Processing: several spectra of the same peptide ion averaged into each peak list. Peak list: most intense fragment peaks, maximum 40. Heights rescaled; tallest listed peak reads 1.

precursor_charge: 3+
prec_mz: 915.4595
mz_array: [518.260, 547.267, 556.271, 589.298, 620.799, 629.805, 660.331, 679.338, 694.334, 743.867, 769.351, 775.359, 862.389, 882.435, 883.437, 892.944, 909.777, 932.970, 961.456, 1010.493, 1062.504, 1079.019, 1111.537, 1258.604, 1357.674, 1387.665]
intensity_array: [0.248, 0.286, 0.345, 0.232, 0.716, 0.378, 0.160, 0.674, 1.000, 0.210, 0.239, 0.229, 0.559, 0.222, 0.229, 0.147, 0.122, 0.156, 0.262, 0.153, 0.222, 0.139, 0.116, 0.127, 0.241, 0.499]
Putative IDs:
1) NHSPSFVIQTFVPDLTVSDAAGSAQR (0.99)
PTMs: none | Molecular formula: C120H186N34O40 | Share of listed intensity explained: 96%
Annotation:
y14(2+)	694.33
b11-18(2+)	620.80
b12(2+)	679.34
y9	862.39
y14	1387.67
b11(2+)	629.81
b10(2+)	556.27
b10-18(2+)	547.27
y10	961.46
y5	518.26
b12	1357.67
b7	769.35
y6	589.30
y8	775.36
b16-18(2+)	883.44
y11	1062.50
b8	882.44
y15(2+)	743.87
y7	660.33
b17-18(2+)	932.97
b9	1010.49
b11	1258.60
prec-17(3+)	909.78
b10	1111.54

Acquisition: Species of origin: Zea mays. Fragmentation used: CID.